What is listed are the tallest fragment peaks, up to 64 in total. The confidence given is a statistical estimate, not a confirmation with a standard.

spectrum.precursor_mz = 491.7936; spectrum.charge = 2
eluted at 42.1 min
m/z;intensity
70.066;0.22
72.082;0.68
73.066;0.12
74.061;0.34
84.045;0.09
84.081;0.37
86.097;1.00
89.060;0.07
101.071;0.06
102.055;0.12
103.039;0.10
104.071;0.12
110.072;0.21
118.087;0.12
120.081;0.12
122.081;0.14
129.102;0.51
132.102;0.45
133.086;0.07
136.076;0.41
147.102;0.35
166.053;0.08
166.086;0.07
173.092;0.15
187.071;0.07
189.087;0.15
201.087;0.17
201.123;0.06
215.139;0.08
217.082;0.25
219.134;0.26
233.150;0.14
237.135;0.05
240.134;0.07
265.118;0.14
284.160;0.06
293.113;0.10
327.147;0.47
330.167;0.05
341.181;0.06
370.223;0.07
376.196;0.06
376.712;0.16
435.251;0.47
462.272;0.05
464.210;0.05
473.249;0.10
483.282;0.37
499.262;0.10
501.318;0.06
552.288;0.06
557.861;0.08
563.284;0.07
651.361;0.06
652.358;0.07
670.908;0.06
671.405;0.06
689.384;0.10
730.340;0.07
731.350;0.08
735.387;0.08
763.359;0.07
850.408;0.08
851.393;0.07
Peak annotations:
- 70.066: Imm-P
- 72.082: Imm-V
- 84.045: Imm-E-H2O
- 86.097: Imm-L/I
- 102.055: Imm-E
- 132.102: y1
- 376.712: b6++
- 483.282: prec-NH3++
- 499.262: b4
- 735.387: b6-NH3
Putative peptide: RENVPRVL (40%); or RENVPRVI (10%)
Mass alone cannot separate the I and L versions.
Observed mass: 981.573 Da

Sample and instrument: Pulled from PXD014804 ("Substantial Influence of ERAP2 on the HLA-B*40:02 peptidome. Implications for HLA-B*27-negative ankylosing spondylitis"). Origin (species): Homo sapiens. Conditions of this sample: strain: HMy2.C1R transfected with HLA-B*40:02; material: B lymphoblastoid cells; extract: HLA class I-bound peptides (W6/32 immunoaffinity, acid elution). The spectra come from peptides that were not subjected to protease digestion. Spectra were recorded on Q Exactive using HCD fragmentation.